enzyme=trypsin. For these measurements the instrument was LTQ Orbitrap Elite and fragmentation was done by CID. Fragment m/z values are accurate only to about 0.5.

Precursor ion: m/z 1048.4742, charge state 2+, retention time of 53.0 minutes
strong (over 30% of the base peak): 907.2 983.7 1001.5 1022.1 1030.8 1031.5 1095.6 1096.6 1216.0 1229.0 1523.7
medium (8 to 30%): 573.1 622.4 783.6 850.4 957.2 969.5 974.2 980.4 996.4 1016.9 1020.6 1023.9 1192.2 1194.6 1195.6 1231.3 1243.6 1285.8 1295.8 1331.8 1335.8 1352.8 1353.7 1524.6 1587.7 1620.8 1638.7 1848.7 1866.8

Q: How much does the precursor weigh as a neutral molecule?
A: Mass (neutral) 2094.934 Da, computed as (m/z − 1.00728) × 2.

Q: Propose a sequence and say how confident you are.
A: TQDLDGNGTVDDNEFNLTK, probability 99%

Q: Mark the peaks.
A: 622.4: y(5) | 980.4: y(8) | 1095.6: y(9) | 1194.6: y(10) | 1295.8: y(11) | 1352.8: y(12) | 1523.7: y(14) | 1638.7: y(15) | 1866.8: y(17) | 1001.5: b(10) | 1848.7: b(17) | 1335.8: y(12)-NH3 | 1620.8: y(15)-H2O | 1096.6: y(9) isotope | 1195.6: y(10) isotope | 1353.7: y(12) isotope | 1524.6: y(14) isotope